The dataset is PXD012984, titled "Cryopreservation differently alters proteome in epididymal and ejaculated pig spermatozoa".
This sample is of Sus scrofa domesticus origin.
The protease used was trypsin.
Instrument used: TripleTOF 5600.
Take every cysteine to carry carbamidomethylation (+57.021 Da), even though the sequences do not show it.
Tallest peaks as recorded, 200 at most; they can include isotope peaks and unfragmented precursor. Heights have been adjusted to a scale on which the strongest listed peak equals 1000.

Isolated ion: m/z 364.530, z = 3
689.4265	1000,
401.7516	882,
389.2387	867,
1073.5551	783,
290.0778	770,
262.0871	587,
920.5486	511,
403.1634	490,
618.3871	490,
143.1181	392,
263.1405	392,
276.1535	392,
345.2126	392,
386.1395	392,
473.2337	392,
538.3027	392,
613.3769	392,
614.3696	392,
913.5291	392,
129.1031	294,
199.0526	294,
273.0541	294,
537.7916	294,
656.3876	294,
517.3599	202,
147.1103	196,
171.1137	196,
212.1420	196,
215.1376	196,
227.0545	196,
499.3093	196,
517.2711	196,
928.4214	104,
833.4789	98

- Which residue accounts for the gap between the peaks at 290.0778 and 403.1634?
  The spacing of 113.0856 matches leucine or isoleucine (L/I), whose residue mass is 113.0841.

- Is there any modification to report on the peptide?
  No reportable modification.

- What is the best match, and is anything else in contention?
  CELATKLEK, very strong, 99%

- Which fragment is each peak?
  * 689.4265 = y6
* 401.7516 = y7++
* 389.2387 = y3
* 290.0778 = b2
* 262.0871 = a2
* 403.1634 = b3
* 618.3871 = y5
* 276.1535 = y2
* 345.2126 = y6++
* 473.2337 = b8++
* 913.5291 = y8-H2O
* 129.1031 = y1-H2O
* 147.1103 = y1
* 928.4214 = b8-NH3

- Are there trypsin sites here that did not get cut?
  Yes, 1; the enzyme did not cut after K6.

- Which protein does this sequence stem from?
  Sperm acrosome associated 5 (SPACA5, D5K891), residues 27 to 35; it is shared, with other genes numbering 1.

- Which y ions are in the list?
  y1, y2, y3, y5, y6 and y7.